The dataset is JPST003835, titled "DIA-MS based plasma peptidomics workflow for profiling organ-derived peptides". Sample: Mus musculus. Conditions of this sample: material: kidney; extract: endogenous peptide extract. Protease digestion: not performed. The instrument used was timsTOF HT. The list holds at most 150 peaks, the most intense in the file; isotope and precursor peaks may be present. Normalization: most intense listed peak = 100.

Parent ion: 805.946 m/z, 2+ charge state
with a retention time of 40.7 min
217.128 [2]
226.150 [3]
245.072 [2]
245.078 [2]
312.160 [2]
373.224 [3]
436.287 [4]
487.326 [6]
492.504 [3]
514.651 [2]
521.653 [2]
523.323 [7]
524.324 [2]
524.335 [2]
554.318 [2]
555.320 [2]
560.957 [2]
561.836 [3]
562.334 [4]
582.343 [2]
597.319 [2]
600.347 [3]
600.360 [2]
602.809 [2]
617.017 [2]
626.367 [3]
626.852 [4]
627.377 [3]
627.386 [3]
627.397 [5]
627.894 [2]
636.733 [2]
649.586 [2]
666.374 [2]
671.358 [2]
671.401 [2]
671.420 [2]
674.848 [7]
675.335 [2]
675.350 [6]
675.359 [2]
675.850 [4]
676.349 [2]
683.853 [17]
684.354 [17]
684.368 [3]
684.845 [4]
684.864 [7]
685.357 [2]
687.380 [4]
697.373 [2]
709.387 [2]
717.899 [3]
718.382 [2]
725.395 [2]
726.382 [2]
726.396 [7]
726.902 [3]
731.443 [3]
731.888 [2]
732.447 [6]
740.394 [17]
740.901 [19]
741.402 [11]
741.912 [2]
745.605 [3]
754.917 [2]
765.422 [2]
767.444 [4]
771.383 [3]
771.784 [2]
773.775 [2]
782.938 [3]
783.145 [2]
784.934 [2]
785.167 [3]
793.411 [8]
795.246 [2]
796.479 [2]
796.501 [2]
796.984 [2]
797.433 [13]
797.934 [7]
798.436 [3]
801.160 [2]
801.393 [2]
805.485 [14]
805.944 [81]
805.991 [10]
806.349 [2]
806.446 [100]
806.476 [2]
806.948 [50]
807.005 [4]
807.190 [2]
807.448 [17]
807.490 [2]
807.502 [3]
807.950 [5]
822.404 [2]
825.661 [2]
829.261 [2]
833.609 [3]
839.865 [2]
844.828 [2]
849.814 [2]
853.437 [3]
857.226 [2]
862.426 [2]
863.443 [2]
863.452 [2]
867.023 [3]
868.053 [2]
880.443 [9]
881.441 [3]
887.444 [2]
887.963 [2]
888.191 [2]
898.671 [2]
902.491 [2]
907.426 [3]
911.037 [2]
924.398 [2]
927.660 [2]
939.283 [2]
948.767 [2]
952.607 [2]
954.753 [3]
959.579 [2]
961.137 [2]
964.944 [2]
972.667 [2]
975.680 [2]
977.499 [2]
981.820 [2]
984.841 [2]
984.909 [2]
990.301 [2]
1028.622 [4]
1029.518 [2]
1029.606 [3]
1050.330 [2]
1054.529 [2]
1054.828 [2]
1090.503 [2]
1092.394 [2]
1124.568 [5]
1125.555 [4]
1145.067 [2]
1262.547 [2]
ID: (+42.01)-ADEPKPISPFKNLL [99%]
Chemical formula: C75H119N17O22
Explained intensity: 58%
Species: Mus musculus
Measured neutral mass: 1609.877 Da
Peak annotations: [(373.22, "internal PFK"), (487.33, "y4"), (523.32, "internal PKPIS"), (524.32, "internal PKPIS isotope"), (627.39, "y11 2+"), (627.89, "y11 2+ isotope"), (674.85, "b12-H2O 2+"), (675.34, "b12-NH3 2+"), (675.35, "b12-H2O 2+ isotope"), (675.85, "b12-H2O 2+ 2nd isotope"), (676.35, "b12-H2O 2+ 3rd isotope"), (683.85, "b12 2+"), (684.35, "b12 2+ isotope"), (731.44, "y6"), (731.89, "b13-NH3 2+"), (740.39, "b13 2+"), (740.90, "y13-NH3 2+"), (741.40, "y13-NH3 2+ isotope"), (793.41, "b7"), (797.43, "precursor-NH3 2+"), (797.93, "precursor-NH3 2+ isotope"), (798.44, "precursor-NH3 2+ 2nd isotope"), (805.94, "precursor 2+"), (806.45, "precursor 2+ isotope"), (806.95, "precursor 2+ 2nd isotope"), (807.45, "precursor 2+ 3rd isotope"), (862.43, "b8-H2O"), (880.44, "b8"), (881.44, "b8 isotope"), (977.50, "b9"), (1028.62, "y9"), (1124.57, "b10")]